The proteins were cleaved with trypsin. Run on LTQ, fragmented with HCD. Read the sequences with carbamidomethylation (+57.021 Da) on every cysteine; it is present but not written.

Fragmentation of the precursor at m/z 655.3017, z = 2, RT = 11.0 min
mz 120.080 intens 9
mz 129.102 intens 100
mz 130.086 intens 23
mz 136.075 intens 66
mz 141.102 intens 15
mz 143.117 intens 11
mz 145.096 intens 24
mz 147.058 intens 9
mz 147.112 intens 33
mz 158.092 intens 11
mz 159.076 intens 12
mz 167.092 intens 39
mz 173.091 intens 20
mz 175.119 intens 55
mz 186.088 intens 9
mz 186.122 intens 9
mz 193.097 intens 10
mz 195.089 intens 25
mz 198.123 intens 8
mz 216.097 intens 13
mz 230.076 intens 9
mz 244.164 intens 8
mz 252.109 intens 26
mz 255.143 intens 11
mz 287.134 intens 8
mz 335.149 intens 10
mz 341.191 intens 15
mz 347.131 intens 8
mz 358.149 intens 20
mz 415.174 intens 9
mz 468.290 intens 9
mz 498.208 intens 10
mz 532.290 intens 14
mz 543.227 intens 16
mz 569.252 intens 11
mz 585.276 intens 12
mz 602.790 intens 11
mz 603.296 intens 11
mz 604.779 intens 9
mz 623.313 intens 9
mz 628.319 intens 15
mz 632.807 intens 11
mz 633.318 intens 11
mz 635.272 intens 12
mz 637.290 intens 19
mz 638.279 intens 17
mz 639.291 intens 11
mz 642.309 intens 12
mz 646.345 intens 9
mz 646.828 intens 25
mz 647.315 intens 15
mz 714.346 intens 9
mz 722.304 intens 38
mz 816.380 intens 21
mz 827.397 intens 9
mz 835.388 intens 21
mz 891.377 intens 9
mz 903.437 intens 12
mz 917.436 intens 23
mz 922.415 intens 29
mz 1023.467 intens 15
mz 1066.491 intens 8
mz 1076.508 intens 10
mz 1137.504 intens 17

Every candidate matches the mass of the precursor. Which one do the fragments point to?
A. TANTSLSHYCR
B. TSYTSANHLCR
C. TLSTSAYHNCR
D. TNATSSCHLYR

A, i.e. TANTSLSHYCR. Compare the matched b and y ions: 13 for A, 3 for B, 3 for C and 7 for D.

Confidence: firm
Ion assignments: immonium Y at 136.075 | a2 at 145.096 | y1-NH3 at 158.092 | b2 at 173.091 | y1 at 175.119 | b3 at 287.134 | y2 at 335.149 | y3 at 498.208 | y9++ at 569.252 | y10++ at 604.779 | y4 at 635.272 | y5 at 722.304 | y6 at 835.388 | y7 at 922.415 | y8 at 1023.467 | y9 at 1137.504